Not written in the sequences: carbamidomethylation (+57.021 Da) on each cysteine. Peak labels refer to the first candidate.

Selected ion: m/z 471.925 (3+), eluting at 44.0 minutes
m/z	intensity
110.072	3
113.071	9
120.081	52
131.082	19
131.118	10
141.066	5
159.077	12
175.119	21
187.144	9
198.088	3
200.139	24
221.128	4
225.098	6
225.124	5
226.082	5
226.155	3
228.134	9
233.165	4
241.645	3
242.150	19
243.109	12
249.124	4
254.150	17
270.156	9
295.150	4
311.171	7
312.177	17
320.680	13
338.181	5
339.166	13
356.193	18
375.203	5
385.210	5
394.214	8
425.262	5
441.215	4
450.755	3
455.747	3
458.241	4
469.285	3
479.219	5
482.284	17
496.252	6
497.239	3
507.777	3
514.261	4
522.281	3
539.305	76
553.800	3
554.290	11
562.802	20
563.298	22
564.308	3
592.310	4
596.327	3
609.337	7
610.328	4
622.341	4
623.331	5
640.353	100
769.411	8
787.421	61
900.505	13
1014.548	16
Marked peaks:
| m/z | ion |
|---|---|
| 110.072 | Imm-H |
| 120.081 | Imm-F |
| 131.082 | a2+ |
| 141.066 | b2-H2O+ |
| 159.077 | b2+ |
| 175.119 | y1+ |
| 200.139 | NL-CO internal |
| 221.128 | FT-CO internal |
| 228.134 | NL internal |
| 241.645 | y4++ |
| 242.150 | LQ internal |
| 243.109 | QN internal |
| 249.124 | FT internal |
| 254.150 | b3-H2O+ |
| 270.156 | y5++ |
| 295.150 | y2-NH3+ |
| 312.177 | y2+ |
| 320.680 | y6++ |
| 356.193 | LQN internal |
| 375.203 | NLF internal |
| 385.210 | y7-H2O++ |
| 394.214 | y7++ |
| 425.262 | y3+ |
| 450.755 | y8++ |
| 482.284 | y4+ |
| 496.252 | b5-H2O+ |
| 497.239 | b5-NH3+ |
| 507.777 | y9++ |
| 514.261 | b5+ |
| 522.281 | y5-NH3+ |
| 539.305 | y5+ |
| 562.802 | y10-H2O++ |
| 563.298 | y10-NH3++ |
| 609.337 | b6-H2O+ |
| 622.341 | y6-H2O+ |
| 623.331 | y6-NH3+ |
| 640.353 | y6+ |
| 769.411 | y7-H2O+ |
| 787.421 | y7+ |
| 900.505 | y8+ |
| 1014.548 | y9+ |
Suggested sequence: GTLQNLFTGGLHR, high
Chemical formula: C62H100N20O18
Calculated mass: 1412.7524 Da
Share of listed intensity explained: 84%
Backbone bonds with an ion: 10 of 12
Measured neutral mass: 1412.753 Da
Order not fixed by the main ion series: G1-T2, L3-Q4

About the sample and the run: Conditions of this sample: run type: standard. Fragmentation: HCD. The sample consists of synthetic peptides.